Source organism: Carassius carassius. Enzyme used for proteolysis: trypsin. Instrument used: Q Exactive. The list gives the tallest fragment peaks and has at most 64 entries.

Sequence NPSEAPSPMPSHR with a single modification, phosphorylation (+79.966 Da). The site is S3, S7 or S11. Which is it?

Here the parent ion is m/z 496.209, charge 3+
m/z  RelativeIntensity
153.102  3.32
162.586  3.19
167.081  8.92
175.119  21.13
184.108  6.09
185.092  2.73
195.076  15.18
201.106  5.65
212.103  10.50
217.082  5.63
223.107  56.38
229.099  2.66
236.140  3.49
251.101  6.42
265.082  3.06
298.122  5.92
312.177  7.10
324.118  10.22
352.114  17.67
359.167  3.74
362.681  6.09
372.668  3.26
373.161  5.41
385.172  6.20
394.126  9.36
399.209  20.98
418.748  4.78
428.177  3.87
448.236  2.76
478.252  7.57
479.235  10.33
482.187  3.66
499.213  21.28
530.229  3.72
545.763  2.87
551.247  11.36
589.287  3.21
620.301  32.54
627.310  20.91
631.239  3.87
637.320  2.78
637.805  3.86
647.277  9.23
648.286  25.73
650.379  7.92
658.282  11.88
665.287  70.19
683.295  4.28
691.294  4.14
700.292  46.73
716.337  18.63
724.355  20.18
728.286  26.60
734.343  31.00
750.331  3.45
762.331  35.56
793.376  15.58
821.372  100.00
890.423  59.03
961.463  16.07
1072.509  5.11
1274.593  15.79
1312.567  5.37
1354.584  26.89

Modification at S7 explains b(4) at 428.177, b(5) at 499.213 and y(9)^2 at 530.229; modification at S3 does not. Localization to S7 is in line with y(6)^2 at 362.681, y(3) at 399.209 and y(6) at 724.355; localization to S11 is not. The site turns out to be S7: NPSEAPS(+79.97)PMPSHR.

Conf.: 99%
Interpreted peaks: 167.081 is int PS-H2O; 175.119 is y(1); 184.108 is a(2); 185.092 is int PS; 195.076 is b(2)-NH3; 201.106 is int PM-CO; 212.103 is b(2); 217.082 is int SE; 229.099 is int PM; 312.177 is y(2); 362.681 is y(6)^2; 385.172 is int PSEA; 399.209 is y(3); 428.177 is b(4); 478.252 is y(4)-H2O; 479.235 is y(4)-NH3; 482.187 is b(5)-NH3; 499.213 is b(5); 530.229 is y(9)^2; 545.763 is y(10)-H3PO4^2; 637.805 is y(12)-H3PO4^2; 665.287 is b(7)-H3PO4; 724.355 is y(6); 793.376 is y(7)-H3PO4; 890.423 is y(8)-H3PO4; 961.463 is y(9)-H3PO4; 1274.593 is y(12)-H3PO4